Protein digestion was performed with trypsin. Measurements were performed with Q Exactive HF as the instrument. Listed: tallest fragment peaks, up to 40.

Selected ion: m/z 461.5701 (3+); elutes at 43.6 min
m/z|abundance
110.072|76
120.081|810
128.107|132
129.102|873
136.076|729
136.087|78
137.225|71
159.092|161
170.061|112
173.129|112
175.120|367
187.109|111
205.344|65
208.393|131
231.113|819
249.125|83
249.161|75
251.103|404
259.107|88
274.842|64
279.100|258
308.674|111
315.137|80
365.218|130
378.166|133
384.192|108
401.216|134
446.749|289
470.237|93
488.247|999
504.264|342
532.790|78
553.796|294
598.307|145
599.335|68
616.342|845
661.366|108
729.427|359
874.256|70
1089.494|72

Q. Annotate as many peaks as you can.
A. 175.12 (y1 +R), 401.22 (y3 +PE), 488.25 (y4 +S), 616.34 (y5 +K), 308.67 (y5^2+), 729.43 (y6 +L), 365.22 (y6^2+), 446.75 (y7^2+ +Y), 504.26 (y8^2+ +D), 553.80 (y9^2+ +V), 384.19 (y3-17), 470.24 (y4-18), 259.11 (b2-18), 249.13 (a2), 251.10 (int(DY-28)), 279.10 (int(DY)), 378.17 (int(VDY)), 120.08 (imm F), 136.08 (imm Y)

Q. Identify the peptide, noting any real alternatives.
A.
1. EFVDYLKSPER	confident

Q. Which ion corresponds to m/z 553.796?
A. The ion at m/z 553.796 is y9^2+, corresponding to the last 9 residues (VDYLKSPER), charge 2+.

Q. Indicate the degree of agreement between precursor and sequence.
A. Error +0.5 ppm vs. calculated m/z 461.5699.

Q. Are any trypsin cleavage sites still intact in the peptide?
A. 1 (after K7).